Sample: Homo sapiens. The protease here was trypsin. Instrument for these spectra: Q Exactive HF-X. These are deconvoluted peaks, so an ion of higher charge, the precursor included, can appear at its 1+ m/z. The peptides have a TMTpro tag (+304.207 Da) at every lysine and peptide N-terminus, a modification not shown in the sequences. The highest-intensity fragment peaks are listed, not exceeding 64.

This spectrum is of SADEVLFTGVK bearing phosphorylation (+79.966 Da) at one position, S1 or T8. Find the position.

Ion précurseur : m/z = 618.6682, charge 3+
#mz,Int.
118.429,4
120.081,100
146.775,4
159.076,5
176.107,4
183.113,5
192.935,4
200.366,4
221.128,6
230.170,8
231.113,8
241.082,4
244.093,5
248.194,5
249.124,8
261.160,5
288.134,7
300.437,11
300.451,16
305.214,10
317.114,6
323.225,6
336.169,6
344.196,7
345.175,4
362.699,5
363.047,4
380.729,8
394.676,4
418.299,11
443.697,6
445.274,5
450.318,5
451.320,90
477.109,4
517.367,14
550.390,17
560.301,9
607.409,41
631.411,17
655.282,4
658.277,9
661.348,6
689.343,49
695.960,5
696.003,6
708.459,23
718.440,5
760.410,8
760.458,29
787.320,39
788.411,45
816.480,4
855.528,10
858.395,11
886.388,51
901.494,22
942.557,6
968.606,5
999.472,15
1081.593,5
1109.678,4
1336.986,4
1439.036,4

The site is S1, and the peptide is written S(+79.97)ADEVLFTGVK. A fit to y4 at 708.459, b4 at 787.320 and b5 at 886.388 is obtained with S1 and not with T8.

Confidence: very high, 99%
Peaks accounted for: [(120.081, "immonium F"), (451.320, "y1"), (886.388, "b5"), (689.343, "b4-H3PO4"), (788.411, "b5-H3PO4"), (607.409, "y3"), (787.320, "b4"), (708.459, "y4"), (901.494, "b6-H3PO4"), (550.390, "y2"), (999.472, "b6"), (858.395, "a5"), (305.214, "intact tag"), (855.528, "y5"), (560.301, "b3-H3PO4"), (658.277, "b3"), (231.113, "internal FT-H2O"), (249.124, "internal FT"), (221.128, "internal FT-CO"), (159.076, "internal TG"), (445.274, "b2-H3PO4"), (968.606, "y6"), (261.160, "internal LF")]